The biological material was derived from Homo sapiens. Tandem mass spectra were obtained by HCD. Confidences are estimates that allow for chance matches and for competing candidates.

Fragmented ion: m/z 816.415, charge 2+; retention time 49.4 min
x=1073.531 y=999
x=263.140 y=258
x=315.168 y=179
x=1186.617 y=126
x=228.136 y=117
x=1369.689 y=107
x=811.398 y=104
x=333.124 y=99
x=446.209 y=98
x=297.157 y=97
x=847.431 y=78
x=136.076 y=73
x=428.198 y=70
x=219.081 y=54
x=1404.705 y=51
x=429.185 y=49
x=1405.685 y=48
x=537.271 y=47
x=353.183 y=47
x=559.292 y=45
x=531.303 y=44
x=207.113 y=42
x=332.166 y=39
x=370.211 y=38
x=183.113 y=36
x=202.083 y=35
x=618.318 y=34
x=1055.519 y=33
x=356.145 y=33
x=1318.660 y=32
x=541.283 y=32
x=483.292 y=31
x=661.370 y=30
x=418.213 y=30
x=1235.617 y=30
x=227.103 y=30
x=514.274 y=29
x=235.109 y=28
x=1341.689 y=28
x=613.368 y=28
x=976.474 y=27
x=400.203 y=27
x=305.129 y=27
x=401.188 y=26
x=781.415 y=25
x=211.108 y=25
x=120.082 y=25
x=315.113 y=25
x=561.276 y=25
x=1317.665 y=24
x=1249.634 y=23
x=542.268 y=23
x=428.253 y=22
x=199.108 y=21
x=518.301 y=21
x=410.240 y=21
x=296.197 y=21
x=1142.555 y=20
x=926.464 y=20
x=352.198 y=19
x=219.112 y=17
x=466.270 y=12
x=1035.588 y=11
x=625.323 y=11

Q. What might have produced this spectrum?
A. LNSMLPEGERLEPF
P(correct): 99%

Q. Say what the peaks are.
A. y2 (263.14), y5 (661.37), y7 (847.43), y8 (976.47), y9 (1073.53), y9^2 (537.27), y10 (1186.62), y11 (1317.67), y12 (1404.71), b2 (228.14), b3 (315.17), b4 (446.21), b5 (559.29), b12 (1369.69), y9-H2O (1055.52), b2-NH3 (211.11), b3-H2O (297.16), b4-H2O (428.20), b4-NH3 (429.19), b5-H2O (541.28), b5-NH3 (542.27), a4 (418.21), a5 (531.30), a12 (1341.69), int PE-CO (199.11), int NS (202.08), int SM (219.08), int PE (227.10), int NSM-H2O (315.11), int SML (332.17), int NSM (333.12), immonium F (120.08), y11 iso1 (1318.66)

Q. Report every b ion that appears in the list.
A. b2, b3, b4, b5 and b12.

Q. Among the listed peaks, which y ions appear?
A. y2, y5, y7, y8, y9, y10, y11 and y12.